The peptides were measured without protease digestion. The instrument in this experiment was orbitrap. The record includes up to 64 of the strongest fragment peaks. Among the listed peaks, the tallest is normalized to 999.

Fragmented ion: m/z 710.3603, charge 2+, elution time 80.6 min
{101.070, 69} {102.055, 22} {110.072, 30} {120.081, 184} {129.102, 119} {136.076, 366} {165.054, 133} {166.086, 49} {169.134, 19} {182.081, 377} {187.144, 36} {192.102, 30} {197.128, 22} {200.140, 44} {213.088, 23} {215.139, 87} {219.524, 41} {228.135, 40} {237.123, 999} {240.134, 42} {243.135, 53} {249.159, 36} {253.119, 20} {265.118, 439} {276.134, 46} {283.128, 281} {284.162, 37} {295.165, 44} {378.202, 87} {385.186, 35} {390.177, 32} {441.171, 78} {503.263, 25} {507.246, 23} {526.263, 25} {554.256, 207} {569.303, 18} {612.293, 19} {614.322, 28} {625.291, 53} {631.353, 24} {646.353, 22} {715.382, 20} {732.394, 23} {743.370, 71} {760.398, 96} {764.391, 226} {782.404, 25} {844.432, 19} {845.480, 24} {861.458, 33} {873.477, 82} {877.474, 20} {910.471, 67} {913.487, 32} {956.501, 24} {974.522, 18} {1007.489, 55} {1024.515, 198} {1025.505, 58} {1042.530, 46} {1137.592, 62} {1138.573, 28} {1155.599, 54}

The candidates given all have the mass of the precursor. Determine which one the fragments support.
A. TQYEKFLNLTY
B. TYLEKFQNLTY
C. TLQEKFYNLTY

B
Totals of matched b and y ions: 6 for A, 13 for B and 7 for C.

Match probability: 0.99
Peaks accounted for: 101.070: Imm-Q | 102.055: Imm-E | 120.081: Imm-F | 136.076: Imm-Y | 182.081: y1 | 187.144: internal-LT-CO | 197.128: internal-LT-H2O | 200.140: internal-NL-CO | 215.139: internal-LT | 228.135: internal-NL | 237.123: a2 | 243.135: internal-LE | 265.118: b2 | 276.134: internal-FQ | 283.128: y2 | 378.202: b3 | 390.177: internal-FQN | 503.263: internal-FQNL | 507.246: b4 | 569.303: b9++ | 764.391: b6-H2O | 782.404: b6 | 910.471: b7 | 913.487: y7 | 1007.489: b8-NH3 | 1024.515: b8 | 1025.505: y8-NH3 | 1042.530: y8 | 1137.592: b9 | 1138.573: y9-NH3 | 1155.599: y9